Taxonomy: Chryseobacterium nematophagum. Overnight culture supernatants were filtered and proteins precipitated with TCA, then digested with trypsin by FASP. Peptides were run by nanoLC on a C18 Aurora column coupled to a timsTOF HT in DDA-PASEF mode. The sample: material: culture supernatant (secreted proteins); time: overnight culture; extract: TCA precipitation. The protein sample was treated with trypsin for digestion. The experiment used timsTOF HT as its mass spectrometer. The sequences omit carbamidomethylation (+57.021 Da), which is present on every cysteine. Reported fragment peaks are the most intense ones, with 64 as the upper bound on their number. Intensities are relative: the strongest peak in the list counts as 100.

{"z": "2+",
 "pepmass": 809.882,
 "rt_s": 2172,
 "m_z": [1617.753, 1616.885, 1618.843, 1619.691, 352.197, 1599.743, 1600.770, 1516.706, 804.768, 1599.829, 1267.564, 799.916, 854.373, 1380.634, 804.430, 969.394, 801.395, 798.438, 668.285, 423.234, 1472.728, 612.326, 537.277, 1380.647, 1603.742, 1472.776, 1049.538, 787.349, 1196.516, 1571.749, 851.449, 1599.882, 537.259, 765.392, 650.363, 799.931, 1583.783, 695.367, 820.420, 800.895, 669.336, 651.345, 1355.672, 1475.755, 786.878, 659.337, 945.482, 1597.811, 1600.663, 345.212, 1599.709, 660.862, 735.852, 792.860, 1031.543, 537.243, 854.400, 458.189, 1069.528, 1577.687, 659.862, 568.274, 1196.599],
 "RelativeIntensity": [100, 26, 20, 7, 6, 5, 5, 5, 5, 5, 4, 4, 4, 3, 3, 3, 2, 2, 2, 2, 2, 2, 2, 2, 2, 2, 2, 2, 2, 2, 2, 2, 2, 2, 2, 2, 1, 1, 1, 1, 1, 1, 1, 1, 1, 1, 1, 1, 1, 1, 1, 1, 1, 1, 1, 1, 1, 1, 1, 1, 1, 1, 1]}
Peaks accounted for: y5 537.259; y6 +M 668.285; y7 +W 854.373; y8 +D 969.394; y10 +NL 1196.516; y11 +A 1267.564; y12 +I 1380.647; b3 +THI 352.197; b4 +A 423.234; b5 +N 537.277; b6 +L 650.363; b7 +D 765.392
Call: THIANLDWMSSDTK
Estimated confidence: 90%
Next best: none
Modifications: none
Calculated monoisotopic mass: 1617.7457 Da
Share of listed intensity explained: 12%
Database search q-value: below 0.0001
Protein: M13 family peptidase (D1632_14280, A0A3M7LC85)
Position in protein: 407-420
Taxon: Chryseobacterium nematophagum
Neutral mass: 1617.749 Da
Order not shown by the fragments: T1-H2, S10-K14